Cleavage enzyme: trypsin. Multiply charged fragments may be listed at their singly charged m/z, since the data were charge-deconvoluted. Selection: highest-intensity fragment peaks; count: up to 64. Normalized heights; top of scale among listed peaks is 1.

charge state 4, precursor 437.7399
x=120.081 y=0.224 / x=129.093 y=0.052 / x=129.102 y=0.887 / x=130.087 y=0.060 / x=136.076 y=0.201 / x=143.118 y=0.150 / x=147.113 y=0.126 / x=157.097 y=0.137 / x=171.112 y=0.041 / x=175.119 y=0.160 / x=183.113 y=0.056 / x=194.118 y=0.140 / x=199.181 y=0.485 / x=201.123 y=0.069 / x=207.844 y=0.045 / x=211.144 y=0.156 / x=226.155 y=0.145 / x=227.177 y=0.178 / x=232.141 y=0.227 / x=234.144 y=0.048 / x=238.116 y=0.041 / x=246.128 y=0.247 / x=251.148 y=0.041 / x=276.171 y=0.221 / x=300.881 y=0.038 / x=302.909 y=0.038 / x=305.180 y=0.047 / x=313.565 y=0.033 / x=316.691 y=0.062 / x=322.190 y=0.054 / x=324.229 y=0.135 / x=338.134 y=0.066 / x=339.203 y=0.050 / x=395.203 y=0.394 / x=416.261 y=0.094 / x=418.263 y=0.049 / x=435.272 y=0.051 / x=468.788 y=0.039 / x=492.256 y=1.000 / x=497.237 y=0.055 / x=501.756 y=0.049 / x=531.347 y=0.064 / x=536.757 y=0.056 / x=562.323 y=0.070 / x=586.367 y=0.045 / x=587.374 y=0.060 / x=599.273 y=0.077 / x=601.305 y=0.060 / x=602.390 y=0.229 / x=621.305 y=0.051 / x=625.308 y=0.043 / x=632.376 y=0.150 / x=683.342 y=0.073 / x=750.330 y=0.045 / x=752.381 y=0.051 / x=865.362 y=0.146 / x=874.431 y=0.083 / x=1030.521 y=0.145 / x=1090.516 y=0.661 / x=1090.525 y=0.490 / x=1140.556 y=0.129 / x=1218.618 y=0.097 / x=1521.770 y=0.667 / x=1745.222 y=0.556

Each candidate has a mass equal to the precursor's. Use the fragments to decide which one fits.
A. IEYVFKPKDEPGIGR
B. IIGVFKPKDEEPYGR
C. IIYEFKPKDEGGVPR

Candidate B.

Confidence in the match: 99%
Annotated peaks: 120.08 imm F | 129.10 internal GV-CO | 136.08 imm Y | 143.12 internal IG-CO | 157.10 internal GV | 171.11 internal IG | 175.12 y1 | 199.18 a2 | 226.16 internal KP | 227.18 b2 | 232.14 y2 | 238.12 y4-NH3(2+) | 276.17 internal FK | 395.20 y3 | 492.26 y4 | 497.24 y8(2+) | 536.76 y9-H2O(2+) | 621.31 y5 | 683.34 y11(2+) | 752.38 y13-H2O(2+) | 865.36 y7 | 1090.52 y9 | 1218.62 y10 | 1521.77 y13